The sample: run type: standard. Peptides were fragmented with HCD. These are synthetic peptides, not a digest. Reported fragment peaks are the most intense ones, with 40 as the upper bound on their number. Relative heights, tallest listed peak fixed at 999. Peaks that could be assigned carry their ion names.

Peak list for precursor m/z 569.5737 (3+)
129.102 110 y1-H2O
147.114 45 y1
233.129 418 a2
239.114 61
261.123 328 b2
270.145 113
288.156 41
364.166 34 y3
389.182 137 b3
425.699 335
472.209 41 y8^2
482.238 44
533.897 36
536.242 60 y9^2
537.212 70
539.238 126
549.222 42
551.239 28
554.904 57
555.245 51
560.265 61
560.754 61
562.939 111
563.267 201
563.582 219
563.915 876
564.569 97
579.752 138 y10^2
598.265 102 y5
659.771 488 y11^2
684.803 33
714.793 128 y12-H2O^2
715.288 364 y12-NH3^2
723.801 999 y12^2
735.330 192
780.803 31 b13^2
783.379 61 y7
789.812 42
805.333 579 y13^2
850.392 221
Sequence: PYQC[Carbamidomethyl]SQC[Carbamidomethyl]GKSFGC[Carbamidomethyl]K
ID confidence: 99%
Modifications: carbamidomethylation on C4, carbamidomethylation on C7 and carbamidomethylation on C13 | Chemical formula: C70H107N21O23S3 | Theoretical neutral mass: 1705.7011 Da | Mass error: -1.1 ppm | Bond coverage: 10 of 13 | Order not fixed by the main ion series: G8-K9, S10-F11, G12-C13